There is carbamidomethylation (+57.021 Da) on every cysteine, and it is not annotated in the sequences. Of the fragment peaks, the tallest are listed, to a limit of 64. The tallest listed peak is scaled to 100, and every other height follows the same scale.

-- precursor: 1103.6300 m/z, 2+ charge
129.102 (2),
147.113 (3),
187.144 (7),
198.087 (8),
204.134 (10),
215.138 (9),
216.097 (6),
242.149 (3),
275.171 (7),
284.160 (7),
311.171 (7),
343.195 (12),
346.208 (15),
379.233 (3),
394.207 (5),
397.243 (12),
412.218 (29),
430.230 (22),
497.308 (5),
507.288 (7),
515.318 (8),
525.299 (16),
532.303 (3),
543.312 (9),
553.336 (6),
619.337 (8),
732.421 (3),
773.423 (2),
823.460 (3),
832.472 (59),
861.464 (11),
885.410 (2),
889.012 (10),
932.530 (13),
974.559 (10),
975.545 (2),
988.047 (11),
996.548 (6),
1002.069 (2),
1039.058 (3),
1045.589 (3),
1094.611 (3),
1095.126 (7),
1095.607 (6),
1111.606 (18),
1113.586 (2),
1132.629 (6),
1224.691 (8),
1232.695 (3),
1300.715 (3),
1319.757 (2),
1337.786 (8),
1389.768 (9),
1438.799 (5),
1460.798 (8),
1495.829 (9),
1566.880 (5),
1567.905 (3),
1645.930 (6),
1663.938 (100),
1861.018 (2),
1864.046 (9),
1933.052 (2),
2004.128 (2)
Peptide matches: {"TLQSLPAGTLLHLELSSVAAGK": "very high"}
Modified residues: none | Chemical formula: C98H168N26O31 | Theoretical neutral mass: 2205.2369 Da | Precursor mass error: +3.9 ppm | Measured neutral mass: 2205.245 Da
Peak assignments: y1-H2O 129.10 | y1 147.11 | a2 187.14 | int(QS-H2O) 198.09 | y2 204.13 | b2 215.14 | int(QS) 216.10 | int(LQ) 242.15 | y3 275.17 | b3 343.20 | y4 346.21 | b4-H2O 412.22 | b4 430.23 | a5 515.32 | b5-H2O 525.30 | y6 532.30 | b5 543.31 | int(PAGTLL) 553.34 | y7 619.34 | y8 732.42 | y17-H2O^2+ 823.46 | y17^2+ 832.47 | y9 861.46 | y18^2+ 889.01 | y19^2+ 932.53 | y10 974.56 | y20-NH3^2+ 988.05 | y20^2+ 996.55 | b20^2+ 1002.07 | precursor-H2O^2+ 1094.61 | precursor-NH3^2+ 1095.13 | y11 1111.61 | y12 1224.69 | b12 1232.70 | y13-H2O 1319.76 | y13 1337.79 | y14 1438.80 | y15 1495.83 | y16 1566.88 | y17-H2O 1645.93 | y17 1663.94 | b18 1861.02 | y19 1864.05

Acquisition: Organism of origin: Homo sapiens. The proteins were cleaved with trypsin. The peptide ions were fragmented by HCD.